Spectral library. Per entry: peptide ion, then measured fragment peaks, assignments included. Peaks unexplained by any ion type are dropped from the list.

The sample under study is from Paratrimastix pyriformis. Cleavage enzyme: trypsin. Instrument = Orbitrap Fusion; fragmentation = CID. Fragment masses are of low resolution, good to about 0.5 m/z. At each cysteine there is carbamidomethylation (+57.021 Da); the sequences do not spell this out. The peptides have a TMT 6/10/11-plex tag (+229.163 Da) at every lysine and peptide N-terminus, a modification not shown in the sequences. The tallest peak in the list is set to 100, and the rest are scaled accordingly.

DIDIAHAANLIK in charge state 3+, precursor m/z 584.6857
376.25 41% y1
377.26 3% y1 13C
447.84 58% b6 2+
483.18 62% b7 2+
489.42 77% y2
498.35 13% y7 2+
518.88 57% b8 2+
573.23 23% b3
574.30 5% b3 13C
575.89 71% b9 2+
578.77 29% precursor-H2O 3+
602.34 17% y3
632.34 100% b10 2+
686.37 6% b4
688.92 26% b11 2+
716.49 36% y4
757.40 34% b5
758.46 8% b5 13C
787.66 36% y5
858.75 18% y6
894.43 4% b6
Estimated confidence: secure

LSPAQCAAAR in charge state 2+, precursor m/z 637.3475
229.15 7% y2-NH3
315.36 21% a1
343.30 40% b1
402.28 6% a2
412.31 7% b2-H2O
430.30 40% b2
548.23 12% y5
598.32 43% b4
599.30 17% b4 13C
628.52 51% precursor-H2O 2+
676.27 47% y6
677.36 18% y6 13C
726.34 20% b5
747.37 9% y7
844.46 81% y8
869.34 5% b6-NH3
931.43 100% y9
957.53 17% b7
1028.57 13% b8
1099.57 33% b9
Estimated confidence: secure

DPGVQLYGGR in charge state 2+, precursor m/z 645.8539
345.27 56% b1
565.18 4% y5
598.27 9% b4
693.37 5% y6
839.47 7% b6
946.50 100% y9
947.49 5% y9 13C
1002.66 7% b7
1116.61 3% b9
Estimated confidence: secure

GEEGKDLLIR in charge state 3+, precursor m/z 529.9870
175.14 13% y1
416.33 11% b2
514.39 92% y4
515.56 22% y4 13C
522.42 30% y7 2+
537.74 100% b6 2+
545.31 10% b3
586.87 13% y8 2+
594.28 41% b7 2+
650.87 98% b8 2+
651.62 10% y9 2+
707.66 87% b9 2+
Estimated confidence: secure

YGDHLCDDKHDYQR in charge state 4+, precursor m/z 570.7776
175.16 2% y1
351.76 34% b4 2+
408.38 10% b5 2+
466.23 24% y3
467.25 10% y3 13C
527.13 45% y10 3+
538.53 31% y6 2+
565.21 30% b3
566.22 10% b3 13C
581.21 5% y4
595.98 16% y7 2+
603.31 9% b8 2+
605.77 43% b11 3+
653.61 20% y8 2+
684.46 11% b4-H2O
702.46 42% b4
703.65 16% b4 13C
718.24 3% y5
733.62 100% y9 2+
789.89 30% y10 2+
Estimated confidence: secure